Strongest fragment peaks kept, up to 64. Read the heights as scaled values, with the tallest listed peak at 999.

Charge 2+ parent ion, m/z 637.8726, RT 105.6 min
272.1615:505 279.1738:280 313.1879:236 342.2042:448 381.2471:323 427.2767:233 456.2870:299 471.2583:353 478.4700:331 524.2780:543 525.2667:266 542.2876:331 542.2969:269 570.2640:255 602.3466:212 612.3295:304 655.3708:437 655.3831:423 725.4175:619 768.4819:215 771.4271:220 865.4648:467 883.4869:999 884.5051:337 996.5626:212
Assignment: SAIAQALLDLFL
Estimated confidence: secure
Modifications: none | Chemical formula: C60H99N13O17 | Calculated monoisotopic mass: 1273.7282 Da | Bond coverage: 6 of 11 | Protein match: Uncharacterized protein (A0A6M4B9K2)
Identified fragments:
279.1738  y2
272.1615  b3
471.2583  b5
542.2969  b6
655.3831  b7
883.4869  b9
996.5626  b10
602.3466  y5-H2O
524.2780  b6-H2O
525.2667  b6-NH3
865.4648  b9-H2O
313.1879  internal IAQ
342.2042  internal LLD

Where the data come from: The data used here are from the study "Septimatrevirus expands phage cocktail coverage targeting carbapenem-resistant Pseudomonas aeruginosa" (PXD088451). The proteins had been digested by trypsin. The measurements were made on timsTOF HT.